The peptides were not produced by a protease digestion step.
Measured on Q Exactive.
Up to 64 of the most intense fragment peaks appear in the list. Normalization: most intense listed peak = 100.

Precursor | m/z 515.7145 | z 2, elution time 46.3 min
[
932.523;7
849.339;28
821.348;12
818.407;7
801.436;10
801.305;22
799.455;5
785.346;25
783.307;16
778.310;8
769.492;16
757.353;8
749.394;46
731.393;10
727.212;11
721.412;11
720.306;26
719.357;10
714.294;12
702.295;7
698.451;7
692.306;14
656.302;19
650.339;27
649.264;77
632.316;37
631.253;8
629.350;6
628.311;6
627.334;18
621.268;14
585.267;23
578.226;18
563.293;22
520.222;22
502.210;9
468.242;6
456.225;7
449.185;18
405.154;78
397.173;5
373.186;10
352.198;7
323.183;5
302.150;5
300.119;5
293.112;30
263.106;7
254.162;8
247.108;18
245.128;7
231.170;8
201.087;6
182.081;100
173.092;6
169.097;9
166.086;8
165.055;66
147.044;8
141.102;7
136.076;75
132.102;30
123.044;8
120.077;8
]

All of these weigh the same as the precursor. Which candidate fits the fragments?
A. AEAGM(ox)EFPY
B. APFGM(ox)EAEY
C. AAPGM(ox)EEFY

B; APFGM(ox)EAEY.

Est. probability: 98%
Assigned peaks:
ion	m/z
y1	182.081
b6	649.264
Imm-Y	136.076
y2-H2O	293.112
b8	849.339
b7	720.306
b8-CH4SO	785.346
b6-CH4SO	585.267
b5	520.222
b7-CH4SO	656.302
int(PFGM(ox))	449.185
int(PFGM(ox)E)	578.226
a6	621.268
a7	692.306
a8	821.348
b4	373.186
b5-H2O	502.210
b2	169.097
b6-H2O	631.253
a2	141.102
b7-H2O	702.295
b5-CH4SO	456.225
int(PFG)	302.150